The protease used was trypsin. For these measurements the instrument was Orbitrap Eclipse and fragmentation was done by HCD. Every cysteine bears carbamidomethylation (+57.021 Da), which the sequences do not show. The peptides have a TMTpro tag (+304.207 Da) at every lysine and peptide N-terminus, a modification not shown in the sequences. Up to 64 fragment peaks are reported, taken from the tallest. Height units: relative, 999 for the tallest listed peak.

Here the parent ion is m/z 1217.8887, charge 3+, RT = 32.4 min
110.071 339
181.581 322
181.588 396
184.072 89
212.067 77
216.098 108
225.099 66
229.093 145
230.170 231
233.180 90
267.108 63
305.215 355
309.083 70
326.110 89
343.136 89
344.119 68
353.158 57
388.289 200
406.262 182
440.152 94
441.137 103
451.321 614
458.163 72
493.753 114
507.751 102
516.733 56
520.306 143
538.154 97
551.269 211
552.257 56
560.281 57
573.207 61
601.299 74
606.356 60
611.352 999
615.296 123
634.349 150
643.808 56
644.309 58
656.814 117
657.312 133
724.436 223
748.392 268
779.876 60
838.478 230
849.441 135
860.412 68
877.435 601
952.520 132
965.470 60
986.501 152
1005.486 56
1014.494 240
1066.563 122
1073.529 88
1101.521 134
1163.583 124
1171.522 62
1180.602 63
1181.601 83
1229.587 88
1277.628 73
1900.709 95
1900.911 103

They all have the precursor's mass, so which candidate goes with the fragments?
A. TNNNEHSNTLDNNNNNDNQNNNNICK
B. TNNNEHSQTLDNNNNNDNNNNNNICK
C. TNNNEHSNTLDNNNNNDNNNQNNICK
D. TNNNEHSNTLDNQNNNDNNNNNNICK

B (TNNNEHSQTLDNNNNNDNNNNNNICK).

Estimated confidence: high
Ions assigned:
- imm. H, 110.071
- int. SQ, 216.098
- int. HS, 225.099
- int. NN, 229.093
- int. EH, 267.108
- cleaved tag, 305.215
- int. NNN, 343.136
- int. DNN, 344.119
- int. HSQ, 353.158
- b1, 406.262
- y1, 451.321
- int. DNNN, 458.163
- b6²⁺, 507.751
- b2, 520.306
- b7²⁺, 551.269
- a3, 606.356
- y2, 611.352
- b8²⁺, 615.296
- b3, 634.349
- b9-H2O²⁺, 656.814
- b9-NH3²⁺, 657.312
- y3, 724.436
- b4, 748.392
- b11²⁺, 779.876
- y4, 838.478
- a5, 849.441
- b5-NH3, 860.412
- b5, 877.435
- y5, 952.520
- a6, 986.501
- b6, 1014.494
- y6, 1066.563
- a7, 1073.529
- b7, 1101.521
- y7-NH3, 1163.583
- y7, 1180.602
- y7 isotope, 1181.601
- b8, 1229.587
- y8-NH3, 1277.628